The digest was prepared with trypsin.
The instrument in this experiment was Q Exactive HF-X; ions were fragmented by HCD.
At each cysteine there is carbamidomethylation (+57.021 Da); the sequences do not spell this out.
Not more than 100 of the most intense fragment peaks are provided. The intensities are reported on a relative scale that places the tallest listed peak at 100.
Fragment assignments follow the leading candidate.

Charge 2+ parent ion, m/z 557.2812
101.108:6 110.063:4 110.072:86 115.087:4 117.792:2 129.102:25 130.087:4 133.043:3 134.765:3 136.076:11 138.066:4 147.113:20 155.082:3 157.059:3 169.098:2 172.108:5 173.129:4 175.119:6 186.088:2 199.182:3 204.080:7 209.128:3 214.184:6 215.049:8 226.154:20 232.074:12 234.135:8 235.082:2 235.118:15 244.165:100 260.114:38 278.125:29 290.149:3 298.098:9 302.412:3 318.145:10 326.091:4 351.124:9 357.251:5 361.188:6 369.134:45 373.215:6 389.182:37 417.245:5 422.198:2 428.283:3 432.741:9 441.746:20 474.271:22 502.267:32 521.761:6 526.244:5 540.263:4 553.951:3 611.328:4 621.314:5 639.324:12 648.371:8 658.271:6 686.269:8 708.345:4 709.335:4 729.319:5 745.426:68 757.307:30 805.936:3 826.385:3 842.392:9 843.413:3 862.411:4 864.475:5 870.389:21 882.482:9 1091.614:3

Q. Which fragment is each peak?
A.
147.11 → y1 +K
244.17 → y2 +P
357.25 → y3 +L
428.28 → y4 +A
648.37 → y6 +GY
745.43 → y7 +P
373.22 → y7(2+)
882.48 → y8 +H
441.75 → y8(2+)
521.76 → y9(2+) +C
232.07 → b2 +AC
369.13 → b3 +H
686.27 → b6 +PGY
757.31 → b7 +A
870.39 → b8 +L
129.10 → y1-H2O
130.09 → y1-NH3
226.15 → y2-H2O
351.12 → b3-H2O
204.08 → a2
842.39 → a8
155.08 → int. PG
235.12 → int. HP
298.10 → int. CH
318.15 → int. PGY
389.18 → int. PGYA
502.27 → int. PGYAL
101.11 → immonium K
110.07 → immonium H
133.04 → immonium C(cam)
136.08 → immonium Y

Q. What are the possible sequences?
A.
* ACHPGYALPK, very high, 99%

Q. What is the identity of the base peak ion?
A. Assignment for m/z 244.165: y2, i.e. the last 2 residues (PK), charge 1+.

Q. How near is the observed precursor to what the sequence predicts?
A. The error is +3.7 ppm, given a calculated m/z of 557.2791.

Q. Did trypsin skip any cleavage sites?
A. No, none.